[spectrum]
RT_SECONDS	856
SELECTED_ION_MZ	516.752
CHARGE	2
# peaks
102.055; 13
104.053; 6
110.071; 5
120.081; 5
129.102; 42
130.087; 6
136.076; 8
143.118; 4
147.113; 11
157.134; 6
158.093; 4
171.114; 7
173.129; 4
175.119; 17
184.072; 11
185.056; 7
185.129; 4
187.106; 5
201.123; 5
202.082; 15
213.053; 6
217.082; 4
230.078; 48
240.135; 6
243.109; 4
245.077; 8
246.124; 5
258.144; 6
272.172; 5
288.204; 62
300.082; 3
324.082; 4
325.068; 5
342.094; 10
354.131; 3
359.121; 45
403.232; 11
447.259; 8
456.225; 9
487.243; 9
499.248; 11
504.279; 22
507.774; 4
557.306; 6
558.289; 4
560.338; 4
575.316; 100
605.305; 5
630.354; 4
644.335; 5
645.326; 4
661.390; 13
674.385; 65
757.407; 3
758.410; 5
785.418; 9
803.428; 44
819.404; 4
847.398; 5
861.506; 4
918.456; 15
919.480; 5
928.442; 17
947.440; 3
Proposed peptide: NDEVATDLR
Reliability: 0.99
Other possibilities: none in contention
Mods: none
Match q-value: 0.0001
Observed mass: 1031.489 Da
Assigned peaks:
mz,ion
175.119,y1
288.204,y2
403.232,y3
504.279,y4
575.316,y5
674.385,y6
803.428,y7
918.456,y8
230.078,b2
359.121,b3
158.093,y1-NH3
557.306,y5-H2O
558.289,y5-NH3
785.418,y7-H2O
213.053,b2-NH3
342.094,b3-NH3
202.082,a2
143.118,internal VA-CO
171.114,internal VA
217.082,internal TD
245.077,internal DE
102.055,E immonium

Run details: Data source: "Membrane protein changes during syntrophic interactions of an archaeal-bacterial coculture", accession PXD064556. Organisms in this study: Nitratidesulfovibrio vulgaris str. Hildenborough and Methanococcus maripaludis S2. The sample: treatment: monoculture; material: whole cells; medium: CCMA medium, anaerobic, 37 °C; time: stationary phase. The digestion used trypsin. Fragment spectra were generated by HCD and measured on Orbitrap Exploris 480.